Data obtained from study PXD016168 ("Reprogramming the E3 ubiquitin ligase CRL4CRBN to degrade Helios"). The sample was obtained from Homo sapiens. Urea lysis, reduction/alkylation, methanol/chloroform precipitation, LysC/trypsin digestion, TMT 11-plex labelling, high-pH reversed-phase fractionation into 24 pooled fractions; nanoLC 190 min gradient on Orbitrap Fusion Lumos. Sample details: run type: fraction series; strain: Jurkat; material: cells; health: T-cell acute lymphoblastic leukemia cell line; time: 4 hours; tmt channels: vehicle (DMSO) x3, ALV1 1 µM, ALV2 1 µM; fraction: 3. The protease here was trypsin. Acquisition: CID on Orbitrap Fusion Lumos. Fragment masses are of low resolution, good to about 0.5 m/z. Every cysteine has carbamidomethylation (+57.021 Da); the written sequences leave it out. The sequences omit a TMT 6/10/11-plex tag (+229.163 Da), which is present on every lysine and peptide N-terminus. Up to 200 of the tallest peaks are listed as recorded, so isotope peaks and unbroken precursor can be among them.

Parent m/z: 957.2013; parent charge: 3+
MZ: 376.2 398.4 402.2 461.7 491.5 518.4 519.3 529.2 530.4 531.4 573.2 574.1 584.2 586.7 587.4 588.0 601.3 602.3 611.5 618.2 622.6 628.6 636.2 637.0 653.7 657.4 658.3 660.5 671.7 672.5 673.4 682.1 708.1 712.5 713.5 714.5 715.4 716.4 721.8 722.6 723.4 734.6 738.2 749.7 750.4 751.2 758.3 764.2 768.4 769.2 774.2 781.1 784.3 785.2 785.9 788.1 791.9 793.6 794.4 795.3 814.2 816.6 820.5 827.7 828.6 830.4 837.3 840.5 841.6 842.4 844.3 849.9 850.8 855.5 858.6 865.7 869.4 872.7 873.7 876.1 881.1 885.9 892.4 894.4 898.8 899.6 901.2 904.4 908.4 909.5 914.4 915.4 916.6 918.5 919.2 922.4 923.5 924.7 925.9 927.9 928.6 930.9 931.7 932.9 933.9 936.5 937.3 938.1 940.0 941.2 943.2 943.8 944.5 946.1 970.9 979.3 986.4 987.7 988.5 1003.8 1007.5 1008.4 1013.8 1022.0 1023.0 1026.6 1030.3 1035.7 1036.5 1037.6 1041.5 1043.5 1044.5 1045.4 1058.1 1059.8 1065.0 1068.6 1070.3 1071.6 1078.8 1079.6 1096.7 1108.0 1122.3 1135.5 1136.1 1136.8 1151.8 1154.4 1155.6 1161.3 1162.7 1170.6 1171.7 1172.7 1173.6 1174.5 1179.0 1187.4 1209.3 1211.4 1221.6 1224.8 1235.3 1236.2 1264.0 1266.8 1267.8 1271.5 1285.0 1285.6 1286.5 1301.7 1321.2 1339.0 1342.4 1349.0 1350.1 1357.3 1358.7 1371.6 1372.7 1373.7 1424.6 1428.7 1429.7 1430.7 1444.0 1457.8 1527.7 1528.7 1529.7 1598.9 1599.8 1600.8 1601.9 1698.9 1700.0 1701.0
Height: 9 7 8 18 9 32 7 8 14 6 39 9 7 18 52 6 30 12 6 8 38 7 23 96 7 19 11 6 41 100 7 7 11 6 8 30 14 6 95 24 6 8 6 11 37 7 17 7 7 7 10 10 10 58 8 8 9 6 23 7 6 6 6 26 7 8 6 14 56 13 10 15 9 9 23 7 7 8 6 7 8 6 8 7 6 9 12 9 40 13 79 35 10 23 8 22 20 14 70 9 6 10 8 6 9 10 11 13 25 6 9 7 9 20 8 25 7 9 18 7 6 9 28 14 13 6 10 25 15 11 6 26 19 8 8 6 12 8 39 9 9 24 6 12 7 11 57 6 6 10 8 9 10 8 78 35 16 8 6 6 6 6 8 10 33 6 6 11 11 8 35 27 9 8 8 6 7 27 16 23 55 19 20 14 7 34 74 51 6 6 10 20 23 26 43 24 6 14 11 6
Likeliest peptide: AEVQHQLHVAVGSLQESILAQVQR
Chance of being right: 0.99
Mods: only the fixed ones; Formula: C122[13C]4H210N37[15N]O38; Monoisotopic mass: 2868.5773 Da; Intensity explained: 24%; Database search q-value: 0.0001; Precursor neutral mass: 2868.582 Da
Ion assignments:
y3 402.2
b6++ 461.7
b7++ 518.4
y4 530.4
y4 M+1 531.4
y5 601.3
y5 M+1 602.3
b4 657.4
y6 714.5
y6 M+1 715.4
b11++ 721.8
b12++ 750.4
b13++ 793.6
b5 794.4
b5 M+1 795.3
y7 827.7
y7 M+1 828.6
y16++ or b14++ 849.9
y8 914.4
y8 M+1 915.4
b6 922.4
b17++ 1022.0
b7 1035.7
y9 1043.5
y9 M+1 1044.5
b18++ 1078.8
b19++ 1135.5
y10 1171.7
y13 1428.7
y14 1527.7
y15 1598.9
b14 1698.9
b14 M+1 1700.0